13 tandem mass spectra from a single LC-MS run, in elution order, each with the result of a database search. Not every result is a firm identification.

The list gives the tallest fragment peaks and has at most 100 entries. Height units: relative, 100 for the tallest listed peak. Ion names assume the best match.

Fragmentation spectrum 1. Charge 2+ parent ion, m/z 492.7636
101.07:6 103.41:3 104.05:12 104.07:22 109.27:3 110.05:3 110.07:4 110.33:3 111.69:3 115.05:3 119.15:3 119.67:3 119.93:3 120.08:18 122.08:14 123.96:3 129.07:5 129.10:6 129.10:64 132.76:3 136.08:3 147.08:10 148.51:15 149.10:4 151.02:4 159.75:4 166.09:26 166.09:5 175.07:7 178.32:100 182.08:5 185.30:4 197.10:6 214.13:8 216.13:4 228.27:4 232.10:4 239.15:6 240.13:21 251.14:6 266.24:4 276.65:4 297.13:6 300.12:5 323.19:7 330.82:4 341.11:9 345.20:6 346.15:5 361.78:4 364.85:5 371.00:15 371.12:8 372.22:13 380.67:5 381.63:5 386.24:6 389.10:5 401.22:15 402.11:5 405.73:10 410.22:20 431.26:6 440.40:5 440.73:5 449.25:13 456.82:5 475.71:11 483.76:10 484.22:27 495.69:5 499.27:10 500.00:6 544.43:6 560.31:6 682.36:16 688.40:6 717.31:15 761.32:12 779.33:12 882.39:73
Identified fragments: 104.05: immonium M | 120.08: immonium F | 147.08: a2+ | 166.09: y1+ | 175.07: b2+ | 216.13: b4++ | 297.13: y2+ | 386.24: int. KKE | 401.22: b7-H2O++ | 405.73: y6++ | 410.22: b7++ | 431.26: b4+ | 449.25: y7++ | 483.76: prec-H2O++ | 560.31: b5+ | 682.36: y5+ | 688.40: b6+
Match: SSKKEKMF (0.98)
Modified residues: none
Calculated mass: 983.5110 Da
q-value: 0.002
Source protein: Complement component C9 (C9, P02748)
Residues: 287-294
Protein's organism: Homo sapiens
Order not shown by the fragments: none

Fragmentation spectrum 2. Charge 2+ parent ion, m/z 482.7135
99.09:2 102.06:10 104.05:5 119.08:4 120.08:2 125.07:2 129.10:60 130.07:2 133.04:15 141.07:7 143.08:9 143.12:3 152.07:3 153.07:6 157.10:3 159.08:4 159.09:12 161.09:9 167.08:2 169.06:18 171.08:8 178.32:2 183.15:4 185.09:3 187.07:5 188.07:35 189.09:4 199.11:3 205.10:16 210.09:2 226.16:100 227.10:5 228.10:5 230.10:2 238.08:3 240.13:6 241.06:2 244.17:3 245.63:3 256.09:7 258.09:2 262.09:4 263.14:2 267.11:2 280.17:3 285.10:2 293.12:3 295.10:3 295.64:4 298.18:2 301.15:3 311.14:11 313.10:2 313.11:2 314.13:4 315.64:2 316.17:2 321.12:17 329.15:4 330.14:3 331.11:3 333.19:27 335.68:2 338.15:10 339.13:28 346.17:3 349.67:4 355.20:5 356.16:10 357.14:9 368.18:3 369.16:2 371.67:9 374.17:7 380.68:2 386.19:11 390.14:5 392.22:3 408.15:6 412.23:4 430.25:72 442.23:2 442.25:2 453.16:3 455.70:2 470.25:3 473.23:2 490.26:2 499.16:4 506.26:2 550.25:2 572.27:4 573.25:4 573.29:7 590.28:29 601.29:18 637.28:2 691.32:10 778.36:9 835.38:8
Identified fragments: 102.06: a1+ | 133.04: immonium C(cam) | 159.08: a2+ | 159.09: immonium W | 169.06: b2-H2O+ | 187.07: b2+ | 205.10: y1+ | 256.09: b3-H2O+ | 295.64: y4++ | 316.17: y2-NH3+ | 333.19: y2+ | 346.17: y5++ | 357.14: b4-H2O+ | 380.68: y6-H2O++ | 386.19: int. C(+57.02)PK | 412.23: y3-H2O+ | 430.25: y3+ | 572.27: y4-H2O+ | 573.25: y4-NH3+ | 590.28: y4+ | 691.32: y5+ | 778.36: y6+ | 835.38: y7+
Match: EGSTC(+57.02)PKW (0.99)
Modified residues: carbamidomethylation on C5
Calculated mass: 963.4120 Da
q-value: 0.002
Source protein: Haptoglobin-related protein (HPR, P00739)
Residues: 256-263
Protein's organism: Homo sapiens
Order not shown by the fragments: none

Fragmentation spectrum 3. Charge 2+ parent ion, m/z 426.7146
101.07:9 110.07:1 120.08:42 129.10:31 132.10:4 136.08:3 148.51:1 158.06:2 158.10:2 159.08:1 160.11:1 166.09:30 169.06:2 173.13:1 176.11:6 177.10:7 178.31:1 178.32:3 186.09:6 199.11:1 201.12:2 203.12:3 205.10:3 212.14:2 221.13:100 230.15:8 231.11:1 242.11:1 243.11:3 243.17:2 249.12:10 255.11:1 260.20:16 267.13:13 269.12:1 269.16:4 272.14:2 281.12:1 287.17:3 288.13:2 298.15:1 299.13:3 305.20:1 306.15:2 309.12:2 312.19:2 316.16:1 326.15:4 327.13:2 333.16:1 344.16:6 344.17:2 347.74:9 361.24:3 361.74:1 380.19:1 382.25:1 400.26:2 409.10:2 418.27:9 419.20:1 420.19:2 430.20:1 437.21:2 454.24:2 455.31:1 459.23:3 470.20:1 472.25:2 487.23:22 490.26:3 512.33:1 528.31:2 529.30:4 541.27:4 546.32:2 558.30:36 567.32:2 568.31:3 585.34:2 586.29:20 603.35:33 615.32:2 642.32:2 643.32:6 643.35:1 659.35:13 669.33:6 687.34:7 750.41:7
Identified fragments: 120.08: immonium F | 166.09: y1+ | 249.12: y2-H2O+ | 255.11: b2-NH3+ | 267.13: y2+ | 272.14: b2+ | 326.15: b3-NH3+ | 344.17: b7++ | 430.20: b4+ | 459.23: a5+ | 470.20: b5-NH3+ | 487.23: b5+ | 558.30: a6+ | 586.29: b6+ | 659.35: a7+ | 669.33: b7-H2O+ | 687.34: b7+
Match: RDASGVTF (0.90)
Modified residues: none
Calculated mass: 851.4137 Da
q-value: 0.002
Source protein: Immunoglobulin heavy constant alpha 1 (IGHA1, P01876)
Residues: 153-160
Protein's organism: Homo sapiens
Order not shown by the fragments: R1-D2, A3-S4

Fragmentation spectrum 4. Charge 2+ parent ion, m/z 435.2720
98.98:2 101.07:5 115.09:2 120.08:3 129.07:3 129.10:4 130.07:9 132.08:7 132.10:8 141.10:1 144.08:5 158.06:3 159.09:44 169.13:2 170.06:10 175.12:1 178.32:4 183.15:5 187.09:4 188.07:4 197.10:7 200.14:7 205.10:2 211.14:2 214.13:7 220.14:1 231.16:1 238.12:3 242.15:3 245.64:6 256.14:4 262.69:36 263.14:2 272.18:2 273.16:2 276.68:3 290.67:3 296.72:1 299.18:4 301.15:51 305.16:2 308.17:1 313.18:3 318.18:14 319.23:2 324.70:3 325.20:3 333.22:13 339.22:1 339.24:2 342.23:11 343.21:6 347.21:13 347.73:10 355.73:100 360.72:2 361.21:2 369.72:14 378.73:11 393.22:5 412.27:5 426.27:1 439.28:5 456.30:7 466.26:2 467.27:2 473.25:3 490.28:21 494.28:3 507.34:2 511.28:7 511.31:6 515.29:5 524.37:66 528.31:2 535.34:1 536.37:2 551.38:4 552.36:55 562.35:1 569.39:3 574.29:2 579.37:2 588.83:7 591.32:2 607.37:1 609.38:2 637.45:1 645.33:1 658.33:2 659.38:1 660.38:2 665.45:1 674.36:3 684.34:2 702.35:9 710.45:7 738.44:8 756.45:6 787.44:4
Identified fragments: 132.10: y1+ | 159.09: immonium W | 197.10: b2-NH3+ | 214.13: b2+ | 220.14: b4++ | 276.68: b5++ | 318.18: y2+ | 325.20: b3-NH3+ | 339.24: int. KPI | 342.23: b3+ | 360.72: b6-H2O++ | 361.21: b6-NH3++ | 369.72: b6++ | 426.27: prec-H2O++ | 439.28: b4+ | 524.37: a5+ | 535.34: b5-NH3+ | 552.36: b5+ | 710.45: a6+ | 738.44: b6+
Match: GRKPIWL (0.80)
Probable second peptide in the scan: GASTRATGIPARF, charge 3, m/z 435.57; its peaks: 129.07: b2+ | 393.22: y3+ | 473.25: b5+ | 490.28: y4+ | 645.33: b7+ | 660.38: y6+ | 702.35: b8+

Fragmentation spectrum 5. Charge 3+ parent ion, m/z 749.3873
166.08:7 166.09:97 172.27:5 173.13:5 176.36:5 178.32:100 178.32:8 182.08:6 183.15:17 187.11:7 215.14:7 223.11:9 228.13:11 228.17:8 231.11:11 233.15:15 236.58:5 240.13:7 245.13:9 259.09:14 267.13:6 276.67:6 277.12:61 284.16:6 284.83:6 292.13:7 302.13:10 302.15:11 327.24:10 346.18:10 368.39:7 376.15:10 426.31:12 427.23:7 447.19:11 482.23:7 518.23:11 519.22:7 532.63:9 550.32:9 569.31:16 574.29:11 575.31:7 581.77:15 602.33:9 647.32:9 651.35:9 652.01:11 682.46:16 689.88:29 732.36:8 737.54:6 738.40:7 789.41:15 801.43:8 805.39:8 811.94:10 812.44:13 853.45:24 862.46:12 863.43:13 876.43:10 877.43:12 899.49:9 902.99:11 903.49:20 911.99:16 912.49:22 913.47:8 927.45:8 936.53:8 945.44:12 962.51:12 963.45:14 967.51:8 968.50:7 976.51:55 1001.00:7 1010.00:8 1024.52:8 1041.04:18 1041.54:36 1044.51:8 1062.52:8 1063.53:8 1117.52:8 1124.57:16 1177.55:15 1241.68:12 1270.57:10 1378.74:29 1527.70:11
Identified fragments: 166.09: y1+ | 228.17: b2+ | 277.12: y2-H2O+ | 302.13: int. TAE | 327.24: b3+ | 346.18: int. PFT | 426.31: b4+ | 574.29: int. PFTVE | 682.46: b6+ | 689.88: b14++ | 738.40: b15++ | 811.94: b16++ | 812.44: b16++ isotope | 853.45: b17-H2O++ | 862.46: b17++ | 902.99: b18-H2O++ | 903.49: b18-H2O++ isotope | 911.99: b18++ | 912.49: b18++ isotope | 967.51: b19-H2O++ | 976.51: b19++ | 1010.00: y19++ | 1041.04: b20++ | 1041.54: b20++ isotope | 1241.68: b13+ | 1378.74: b14+
Match: KVVVQKGSGGTAEHPFTVEEF (0.99)
Modified residues: none
Calculated mass: 2245.1379 Da
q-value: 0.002
Source protein: Alpha-2-macroglobulin (A2M, Q7SIH1)
Residues: 204-224
Protein's organism: Bos taurus
Order not shown by the fragments: K1-V2, Q5-K6, G7-E13

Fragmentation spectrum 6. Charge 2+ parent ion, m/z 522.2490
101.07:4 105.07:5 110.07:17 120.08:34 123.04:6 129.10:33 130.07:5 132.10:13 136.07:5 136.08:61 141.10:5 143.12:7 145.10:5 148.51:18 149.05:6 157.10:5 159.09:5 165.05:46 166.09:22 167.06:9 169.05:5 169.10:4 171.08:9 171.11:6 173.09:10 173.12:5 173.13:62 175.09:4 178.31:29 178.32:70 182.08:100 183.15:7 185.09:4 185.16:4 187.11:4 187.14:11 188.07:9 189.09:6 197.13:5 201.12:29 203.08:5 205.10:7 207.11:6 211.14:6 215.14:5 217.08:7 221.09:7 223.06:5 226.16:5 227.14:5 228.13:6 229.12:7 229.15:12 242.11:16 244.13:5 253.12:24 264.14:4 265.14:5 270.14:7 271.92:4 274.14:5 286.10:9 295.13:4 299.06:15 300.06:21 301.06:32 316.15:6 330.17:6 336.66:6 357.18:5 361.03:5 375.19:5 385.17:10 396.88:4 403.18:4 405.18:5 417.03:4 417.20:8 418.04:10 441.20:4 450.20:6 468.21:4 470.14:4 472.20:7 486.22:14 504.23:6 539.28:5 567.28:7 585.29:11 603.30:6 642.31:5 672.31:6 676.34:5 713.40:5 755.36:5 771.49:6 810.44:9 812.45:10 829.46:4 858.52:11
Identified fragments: 136.08: immonium Y | 173.13: a2+ | 182.08: y1+ | 201.12: b2+ | 253.12: y2+ | 274.14: int. SVS | 316.15: b3+ | 330.17: int. LDT | 375.19: int. TSVS | 403.18: int. DTSV | 417.20: b4+ | 441.20: y4+ | 486.22: b5-H2O+ | 504.23: b5+ | 585.29: b6-H2O+ | 603.30: b6+
Match: SLDTSVSTAY (0.99)
Modified residues: none
Calculated mass: 1042.4819 Da
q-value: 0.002
Source protein: Immunoglobulin heavy variable 7-4-1 (IGHV7-4-1, A0A0J9YVY3)
Residues: 90-99
Protein's organism: Homo sapiens
Order not shown by the fragments: S1-L2, S7-T8

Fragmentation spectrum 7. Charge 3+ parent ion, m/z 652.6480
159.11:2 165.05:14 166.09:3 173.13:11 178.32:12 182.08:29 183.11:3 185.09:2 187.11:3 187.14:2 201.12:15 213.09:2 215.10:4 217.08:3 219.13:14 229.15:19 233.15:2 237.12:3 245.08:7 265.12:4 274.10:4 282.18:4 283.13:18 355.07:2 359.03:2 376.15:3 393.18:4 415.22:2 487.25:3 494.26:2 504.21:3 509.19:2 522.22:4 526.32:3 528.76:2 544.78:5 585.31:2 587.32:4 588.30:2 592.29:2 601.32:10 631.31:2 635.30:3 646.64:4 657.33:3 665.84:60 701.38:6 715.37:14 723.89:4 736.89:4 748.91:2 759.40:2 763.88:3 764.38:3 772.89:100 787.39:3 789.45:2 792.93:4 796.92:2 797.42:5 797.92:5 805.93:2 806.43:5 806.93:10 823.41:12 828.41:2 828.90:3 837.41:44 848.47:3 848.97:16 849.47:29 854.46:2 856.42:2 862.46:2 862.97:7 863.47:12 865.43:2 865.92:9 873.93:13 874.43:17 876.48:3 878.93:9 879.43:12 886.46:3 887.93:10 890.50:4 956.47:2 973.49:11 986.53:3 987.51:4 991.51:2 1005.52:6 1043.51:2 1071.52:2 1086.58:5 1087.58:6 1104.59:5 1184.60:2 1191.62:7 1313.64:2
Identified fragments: 182.08: y1+ | 187.11: int. VD-CO | 215.10: int. VD | 217.08: int. DE-CO | 245.08: int. DE | 265.12: y2-H2O+ | 283.13: y2+ | 509.19: y4-H2O+ | 526.32: b4+ | 544.78: b9++ | 601.32: b10++ | 646.64: prec-H2O+++ | 657.33: b11-NH3++ | 665.84: b11++ | 715.37: b12++ | 763.88: b13-H2O++ | 764.38: b13-NH3++ | 772.89: b13++ | 828.41: b14-H2O++ | 828.90: b14-NH3++ | 837.41: b14++ | 878.93: b15-H2O++ | 879.43: b15-H2O++ isotope | 887.93: b15++ | 1071.52: b9-NH3+ | 1184.60: b10-NH3+ | 1313.64: b11-NH3+
Match: VNRRPC(+57.02)FSALEVDETY (0.98)
Modified residues: carbamidomethylation on C6
Calculated mass: 1954.9207 Da
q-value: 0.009
Source protein: Albumin (ALB, P02768)
Residues: 506-521
Protein's organism: Homo sapiens
Order not shown by the fragments: V1-R4, P5-A9

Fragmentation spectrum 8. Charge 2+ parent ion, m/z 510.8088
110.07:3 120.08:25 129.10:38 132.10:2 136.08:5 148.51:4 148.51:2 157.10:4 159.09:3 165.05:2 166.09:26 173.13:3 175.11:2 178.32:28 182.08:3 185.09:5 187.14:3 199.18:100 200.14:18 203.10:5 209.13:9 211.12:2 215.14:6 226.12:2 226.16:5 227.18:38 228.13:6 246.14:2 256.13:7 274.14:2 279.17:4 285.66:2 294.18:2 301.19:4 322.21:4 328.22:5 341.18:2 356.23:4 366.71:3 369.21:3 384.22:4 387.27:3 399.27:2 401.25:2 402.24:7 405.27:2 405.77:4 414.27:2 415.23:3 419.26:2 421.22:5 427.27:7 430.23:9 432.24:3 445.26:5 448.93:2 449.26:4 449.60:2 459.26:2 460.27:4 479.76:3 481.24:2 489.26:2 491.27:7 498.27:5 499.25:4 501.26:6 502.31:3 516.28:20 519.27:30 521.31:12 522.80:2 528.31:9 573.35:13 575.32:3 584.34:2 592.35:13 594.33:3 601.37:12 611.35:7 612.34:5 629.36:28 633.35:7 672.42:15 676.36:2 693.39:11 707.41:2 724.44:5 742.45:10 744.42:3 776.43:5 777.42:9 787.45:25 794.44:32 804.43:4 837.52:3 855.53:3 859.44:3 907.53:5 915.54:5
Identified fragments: 120.08: immonium F | 166.09: y1+ | 199.18: a2+ | 227.18: b2+ | 256.13: int. TTA-H2O | 274.14: int. TTA | 279.17: y2+ | 301.19: int. TAK | 328.22: b3+ | 356.23: int. KNL | 402.24: int. TTAK | 415.23: int. TAKN | 419.26: b8-H2O++ | 427.27: int. AKNL | 445.26: y8-H2O++ | 521.31: y4+ | 575.32: y5-NH3+ | 592.35: y5+ | 676.36: y6-NH3+ | 693.39: y6+ | 724.44: b7-H2O+ | 742.45: b7+ | 776.43: y7-H2O+ | 777.42: y7-NH3+ | 794.44: y7+ | 837.52: b8-H2O+ | 855.53: b8+ | 907.53: y8+
Match: LLTTAKNLF (0.98)
Modified residues: none
Calculated mass: 1019.6015 Da
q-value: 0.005
Order not shown by the fragments: K6-N7

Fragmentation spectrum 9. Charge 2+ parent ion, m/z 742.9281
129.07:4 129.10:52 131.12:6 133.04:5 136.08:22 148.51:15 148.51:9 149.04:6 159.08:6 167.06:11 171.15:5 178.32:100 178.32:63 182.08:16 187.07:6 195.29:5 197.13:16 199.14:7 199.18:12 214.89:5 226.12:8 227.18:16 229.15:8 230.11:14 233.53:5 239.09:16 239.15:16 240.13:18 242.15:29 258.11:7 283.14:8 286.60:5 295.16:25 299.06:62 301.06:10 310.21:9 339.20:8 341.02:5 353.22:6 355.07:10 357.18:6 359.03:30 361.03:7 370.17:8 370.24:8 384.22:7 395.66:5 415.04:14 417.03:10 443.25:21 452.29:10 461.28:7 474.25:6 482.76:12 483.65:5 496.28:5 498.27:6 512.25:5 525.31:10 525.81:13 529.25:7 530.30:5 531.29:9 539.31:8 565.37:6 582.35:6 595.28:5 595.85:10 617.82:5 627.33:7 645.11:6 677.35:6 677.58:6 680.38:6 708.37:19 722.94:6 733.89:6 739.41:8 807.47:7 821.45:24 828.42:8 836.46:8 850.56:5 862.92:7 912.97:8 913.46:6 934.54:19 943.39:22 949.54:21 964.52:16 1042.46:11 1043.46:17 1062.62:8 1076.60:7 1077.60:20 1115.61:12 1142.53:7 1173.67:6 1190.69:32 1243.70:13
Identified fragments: 136.08: immonium Y | 182.08: y1+ | 242.15: b2+ | 283.14: int. PGQ | 295.16: y2+ | 339.20: int. PQL | 353.22: b3-NH3+ | 370.17: int. PGQS | 370.24: b3+ | 452.29: int. PQLL | 474.25: b9-NH3++ | 482.76: b9++ | 530.30: b10-H2O++ | 539.31: b10++ | 565.37: int. PQLLI | 595.28: int. PGQSPQ | 595.85: b11++ | 739.41: b7+ | 836.46: b8+ | 964.52: b9+ | 1077.60: b10+ | 1115.61: y10+ | 1190.69: b11+ | 1243.70: y11+
Match: LQKPGQSPQLLIY (0.75); or LQKPGQSPQLLLY (0.25)
The sequence fits with Ile and with Leu.

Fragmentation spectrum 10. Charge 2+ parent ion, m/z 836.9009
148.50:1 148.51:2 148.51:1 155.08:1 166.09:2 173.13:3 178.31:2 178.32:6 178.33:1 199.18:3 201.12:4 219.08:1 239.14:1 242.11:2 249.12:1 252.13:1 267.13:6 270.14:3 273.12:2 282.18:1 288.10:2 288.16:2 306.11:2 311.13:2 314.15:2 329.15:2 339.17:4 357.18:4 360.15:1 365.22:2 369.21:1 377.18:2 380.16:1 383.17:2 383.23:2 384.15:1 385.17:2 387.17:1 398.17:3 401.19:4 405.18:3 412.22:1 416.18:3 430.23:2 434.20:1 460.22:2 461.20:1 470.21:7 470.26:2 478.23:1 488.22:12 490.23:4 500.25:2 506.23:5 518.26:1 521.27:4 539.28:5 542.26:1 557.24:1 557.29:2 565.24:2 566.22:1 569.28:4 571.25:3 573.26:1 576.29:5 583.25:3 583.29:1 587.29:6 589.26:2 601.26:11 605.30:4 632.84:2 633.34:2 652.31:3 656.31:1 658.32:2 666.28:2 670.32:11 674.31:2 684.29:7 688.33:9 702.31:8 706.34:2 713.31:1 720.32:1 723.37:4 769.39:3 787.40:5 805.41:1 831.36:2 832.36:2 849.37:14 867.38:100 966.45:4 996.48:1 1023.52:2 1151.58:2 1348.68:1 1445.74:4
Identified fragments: none made
Match: unknown

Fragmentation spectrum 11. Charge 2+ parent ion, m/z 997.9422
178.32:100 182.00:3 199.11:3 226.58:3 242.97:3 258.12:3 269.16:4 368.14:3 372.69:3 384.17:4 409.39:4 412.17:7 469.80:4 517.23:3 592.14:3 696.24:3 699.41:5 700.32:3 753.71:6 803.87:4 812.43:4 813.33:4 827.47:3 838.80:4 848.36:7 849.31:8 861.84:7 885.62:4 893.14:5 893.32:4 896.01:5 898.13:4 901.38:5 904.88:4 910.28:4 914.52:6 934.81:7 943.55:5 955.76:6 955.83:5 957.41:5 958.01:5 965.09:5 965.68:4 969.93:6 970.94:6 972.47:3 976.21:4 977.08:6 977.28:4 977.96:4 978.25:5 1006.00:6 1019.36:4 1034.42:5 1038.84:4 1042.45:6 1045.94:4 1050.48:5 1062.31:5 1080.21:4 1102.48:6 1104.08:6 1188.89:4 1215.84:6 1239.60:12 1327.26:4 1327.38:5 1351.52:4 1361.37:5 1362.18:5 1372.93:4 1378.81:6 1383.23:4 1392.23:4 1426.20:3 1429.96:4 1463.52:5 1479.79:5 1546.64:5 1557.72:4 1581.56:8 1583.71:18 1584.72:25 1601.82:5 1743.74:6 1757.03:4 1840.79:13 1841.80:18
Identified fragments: none made
Match: no peptide assigned

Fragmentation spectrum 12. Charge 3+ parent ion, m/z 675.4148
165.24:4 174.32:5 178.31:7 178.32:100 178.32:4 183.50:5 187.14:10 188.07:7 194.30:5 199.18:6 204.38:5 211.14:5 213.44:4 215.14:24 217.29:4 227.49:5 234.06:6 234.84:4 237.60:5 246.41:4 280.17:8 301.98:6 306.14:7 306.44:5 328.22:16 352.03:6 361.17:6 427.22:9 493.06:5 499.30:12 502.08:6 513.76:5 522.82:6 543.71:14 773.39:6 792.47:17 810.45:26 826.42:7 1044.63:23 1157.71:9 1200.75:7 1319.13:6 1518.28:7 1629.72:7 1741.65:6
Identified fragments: 187.14: a2+ | 215.14: b2+ | 328.22: b3+ | 427.22: int. PSLE | 499.30: y4+ | 522.82: y9++ | 792.47: y14++ | 1044.63: y9+ | 1157.71: y10+
Match: TLILPSLELPVLHVPRNL (0.90)
Modified residues: none
Calculated mass: 2023.2194 Da
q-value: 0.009
Source protein: Apolipoprotein B-100 (APOB, P04114)
Residues: 3296-3313
Protein's organism: Homo sapiens
Order not shown by the fragments: T1-L2, P5-E8, P10-V14, P15-L18

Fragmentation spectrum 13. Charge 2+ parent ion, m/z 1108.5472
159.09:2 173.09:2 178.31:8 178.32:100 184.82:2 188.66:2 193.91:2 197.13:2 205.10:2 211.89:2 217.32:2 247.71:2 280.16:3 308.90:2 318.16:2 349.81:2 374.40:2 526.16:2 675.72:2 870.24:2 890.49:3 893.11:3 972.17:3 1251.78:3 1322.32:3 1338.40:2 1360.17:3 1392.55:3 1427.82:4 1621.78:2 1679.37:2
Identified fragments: none made
Match: no confident match

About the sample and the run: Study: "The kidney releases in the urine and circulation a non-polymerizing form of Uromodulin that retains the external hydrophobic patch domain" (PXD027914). The biological material was derived from Homo sapiens. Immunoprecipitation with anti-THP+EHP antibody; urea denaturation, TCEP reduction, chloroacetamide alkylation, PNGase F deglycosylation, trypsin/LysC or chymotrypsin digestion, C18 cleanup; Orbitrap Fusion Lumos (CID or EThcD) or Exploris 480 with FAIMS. Conditions of this sample: method: Orbitrap Fusion Lumos, chymotrypsin digest, EThcD. Protein digestion was performed with chymotrypsin. Fragmentation used: HCD.